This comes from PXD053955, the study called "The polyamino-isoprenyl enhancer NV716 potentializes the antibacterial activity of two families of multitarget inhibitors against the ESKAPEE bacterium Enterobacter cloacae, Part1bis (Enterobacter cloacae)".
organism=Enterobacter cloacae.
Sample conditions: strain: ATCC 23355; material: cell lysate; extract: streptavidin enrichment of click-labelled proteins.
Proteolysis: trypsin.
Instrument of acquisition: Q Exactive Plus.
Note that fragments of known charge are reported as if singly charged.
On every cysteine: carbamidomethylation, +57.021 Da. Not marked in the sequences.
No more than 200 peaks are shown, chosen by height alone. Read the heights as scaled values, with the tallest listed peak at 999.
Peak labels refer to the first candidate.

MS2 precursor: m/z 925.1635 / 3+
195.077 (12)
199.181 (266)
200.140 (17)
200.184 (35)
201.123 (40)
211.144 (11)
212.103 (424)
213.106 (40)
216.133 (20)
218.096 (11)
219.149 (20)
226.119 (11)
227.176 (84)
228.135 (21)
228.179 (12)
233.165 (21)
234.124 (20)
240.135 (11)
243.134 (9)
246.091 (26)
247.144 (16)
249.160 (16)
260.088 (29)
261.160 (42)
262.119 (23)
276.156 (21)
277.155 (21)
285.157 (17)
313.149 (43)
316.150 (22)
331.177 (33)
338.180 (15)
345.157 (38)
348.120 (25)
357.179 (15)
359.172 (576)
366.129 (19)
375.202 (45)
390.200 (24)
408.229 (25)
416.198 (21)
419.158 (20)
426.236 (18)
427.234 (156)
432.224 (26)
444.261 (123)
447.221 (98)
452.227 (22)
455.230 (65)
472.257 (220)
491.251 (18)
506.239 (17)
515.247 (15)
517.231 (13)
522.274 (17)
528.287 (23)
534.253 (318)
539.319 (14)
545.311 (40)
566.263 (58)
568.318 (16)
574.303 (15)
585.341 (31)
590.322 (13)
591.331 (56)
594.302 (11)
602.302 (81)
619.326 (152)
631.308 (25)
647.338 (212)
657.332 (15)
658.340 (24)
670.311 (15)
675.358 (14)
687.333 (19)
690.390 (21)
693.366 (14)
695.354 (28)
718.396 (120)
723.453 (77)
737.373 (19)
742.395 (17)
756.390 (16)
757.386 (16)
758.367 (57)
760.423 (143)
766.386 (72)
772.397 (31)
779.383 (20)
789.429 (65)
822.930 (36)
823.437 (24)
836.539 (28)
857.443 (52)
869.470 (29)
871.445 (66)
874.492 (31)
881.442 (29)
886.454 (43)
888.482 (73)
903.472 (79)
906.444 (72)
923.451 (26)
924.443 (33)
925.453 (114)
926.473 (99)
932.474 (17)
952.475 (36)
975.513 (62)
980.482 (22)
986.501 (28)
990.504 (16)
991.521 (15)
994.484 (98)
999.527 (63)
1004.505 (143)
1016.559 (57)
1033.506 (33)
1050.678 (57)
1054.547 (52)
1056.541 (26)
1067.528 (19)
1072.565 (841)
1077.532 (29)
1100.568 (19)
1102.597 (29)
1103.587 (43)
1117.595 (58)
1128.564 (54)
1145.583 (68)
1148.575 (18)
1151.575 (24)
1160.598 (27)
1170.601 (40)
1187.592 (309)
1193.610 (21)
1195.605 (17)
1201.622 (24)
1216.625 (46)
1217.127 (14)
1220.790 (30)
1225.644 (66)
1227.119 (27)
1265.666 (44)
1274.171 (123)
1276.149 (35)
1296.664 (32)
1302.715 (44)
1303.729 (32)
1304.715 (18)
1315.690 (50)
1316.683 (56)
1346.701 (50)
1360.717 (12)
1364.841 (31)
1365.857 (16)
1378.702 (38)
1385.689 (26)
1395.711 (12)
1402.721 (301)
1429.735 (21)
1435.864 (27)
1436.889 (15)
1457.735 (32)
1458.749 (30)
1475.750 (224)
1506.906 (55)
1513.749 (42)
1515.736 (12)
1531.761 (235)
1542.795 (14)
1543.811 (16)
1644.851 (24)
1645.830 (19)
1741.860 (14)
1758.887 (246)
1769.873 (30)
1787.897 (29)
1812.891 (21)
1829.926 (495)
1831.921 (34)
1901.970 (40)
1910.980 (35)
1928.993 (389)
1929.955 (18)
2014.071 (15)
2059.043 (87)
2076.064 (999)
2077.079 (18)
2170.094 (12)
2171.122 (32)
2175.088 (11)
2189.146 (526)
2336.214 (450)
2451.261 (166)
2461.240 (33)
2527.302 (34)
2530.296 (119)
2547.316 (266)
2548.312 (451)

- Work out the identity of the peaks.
  276.16 [y2+] | 390.20 [y3+] | 447.22 [y4+] | 534.25 [y5+] | 647.34 [y6+] | 760.42 [y7+] | 888.48 [y8+] | 975.51 [y9+] | 1072.57 [y10+] | 1187.59 [y11+] | 594.30 [y11++] | 1315.69 [y12+] | 1402.72 [y13+] | 1531.76 [y14+] | 766.39 [y14++] | 1644.85 [y15+] | 822.93 [y15++] | 1758.89 [y16+] | 1829.93 [y17+] | 1928.99 [y18+] | 2076.06 [y19+] | 2189.15 [y20+] | 2336.21 [y21+] | 1225.64 [y22++] | 2547.32 [y23+] | 1274.17 [y23++] | 227.18 [b2+] | 585.34 [b5+] | 2014.07 [b18+] | 517.23 [y5-NH3+] | 1054.55 [y10-H2O+] | 1385.69 [y13-NH3+] | 1513.75 [y14-H2O+] | 757.39 [y14-H2O++] | 1741.86 [y16-NH3+] | 1812.89 [y17-NH3+] | 1910.98 [y18-H2O+] | 2059.04 [y19-NH3+] | 2171.12 [y20-H2O+] | 1216.63 [y22-H2O++] | 2530.30 [y23-NH3+] | 568.32 [b5-NH3+] | 199.18 [a2+] | 200.14 [internal NI-CO] | 201.12 [internal IS] | 211.14 [internal LP] | 212.10 [internal PN] | 216.13 [internal SK] | 219.15 [internal FV-CO] | 228.14 [internal NI] | 233.17 [internal FI-CO] | 234.12 [internal NF-CO] | 243.13 [internal IE] | 247.14 [internal FV] | 261.16 [internal FI] | 262.12 [internal NF] | 285.16 [internal VAN] | 313.15 [internal PSQ] | 357.18 [internal NIE] | 359.17 [internal PNF] | 375.20 [internal NFI] | 408.23 [internal FIF] | 426.24 [internal PSQI] | 432.22 [internal FVAN] | 472.26 [internal LPNF] | 522.27 [internal NFIF] | 539.32 [internal PSQII] | 619.33 [internal PNFIF] | 718.40 [internal PNFIFV] | 200.18 [a2+ isotope] | 213.11 [internal PN isotope] | 228.18 [b2+ isotope] | 823.44 [y15++ isotope] | 1217.13 [y22-H2O++ isotope] | 1316.68 [y12+ isotope] | 2077.08 [y19+ isotope] | 2548.31 [y23+ isotope]

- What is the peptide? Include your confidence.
  LLPNFIFVANIESKDPSQIISGNEK (0.99)